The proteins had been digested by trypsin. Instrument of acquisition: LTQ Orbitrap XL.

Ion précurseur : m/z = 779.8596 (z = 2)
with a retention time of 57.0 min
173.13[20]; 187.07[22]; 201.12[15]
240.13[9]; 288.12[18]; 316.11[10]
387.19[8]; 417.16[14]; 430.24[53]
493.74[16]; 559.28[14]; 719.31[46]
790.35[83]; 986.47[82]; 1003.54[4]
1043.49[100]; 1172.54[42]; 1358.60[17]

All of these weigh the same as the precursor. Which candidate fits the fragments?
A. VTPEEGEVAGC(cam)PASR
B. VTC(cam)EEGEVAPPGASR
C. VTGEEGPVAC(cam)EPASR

(C)
In terms of matched b and y ions, the counts are 3 for A, 2 for B and 11 for C.

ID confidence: 99%
Ion assignments:
* 173.13 = a2
* 187.07 = internal GE
* 201.12 = b2
* 240.13 = b3-H2O
* 288.12 = internal TGE
* 316.11 = internal GEE
* 387.19 = b4
* 417.16 = internal TGEE
* 430.24 = y4
* 493.74 = y9++
* 559.28 = y5
* 719.31 = y6
* 790.35 = y7
* 986.47 = y9
* 1043.49 = y10
* 1172.54 = y11
* 1358.60 = y13